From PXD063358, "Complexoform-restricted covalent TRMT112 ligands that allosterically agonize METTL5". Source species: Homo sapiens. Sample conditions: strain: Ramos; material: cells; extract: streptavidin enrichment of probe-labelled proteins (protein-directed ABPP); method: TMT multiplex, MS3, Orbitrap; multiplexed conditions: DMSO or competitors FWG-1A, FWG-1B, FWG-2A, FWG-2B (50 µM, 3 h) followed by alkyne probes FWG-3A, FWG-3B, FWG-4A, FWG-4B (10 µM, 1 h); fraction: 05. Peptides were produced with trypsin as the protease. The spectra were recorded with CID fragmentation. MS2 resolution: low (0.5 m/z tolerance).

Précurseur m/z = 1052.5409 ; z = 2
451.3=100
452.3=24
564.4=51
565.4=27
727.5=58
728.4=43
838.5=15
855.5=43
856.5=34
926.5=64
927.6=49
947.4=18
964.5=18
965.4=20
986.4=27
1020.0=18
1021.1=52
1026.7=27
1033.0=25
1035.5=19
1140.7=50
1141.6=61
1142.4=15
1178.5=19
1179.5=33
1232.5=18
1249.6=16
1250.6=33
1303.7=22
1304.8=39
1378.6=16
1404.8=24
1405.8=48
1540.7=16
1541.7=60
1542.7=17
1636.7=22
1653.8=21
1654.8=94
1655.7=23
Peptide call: DQVEEVTYDVAQYIK(+304.21)
Certainty: 99%
Mods: a TMTpro tag on K15 | Chemical formula: C88[13C]7H147N19[15N]2O32 | Protein: Ras association domain-containing protein 2 (RASSF2, P50749) | Residues: 263-277 | Species: Homo sapiens | Observed mass: 2103.067 Da
Peak annotations: 451.3 is y(1), 926.5 is y(5), 727.5 is y(3), 564.4 is y(2), 1140.7 is y(7), 927.6 is y(5) M+1, 855.5 is y(4), 1404.8 is y(9), 452.3 is y(1) M+1, 1303.7 is y(8), 1636.7 is b(14)-NH3, 1653.8 is b(14), 1178.5 is b(10), 1232.5 is b(11)-NH3, 947.4 is b(8)-NH3, 964.5 is b(8), 1540.7 is b(13), 1249.6 is b(11), 838.5 is y(4)-NH3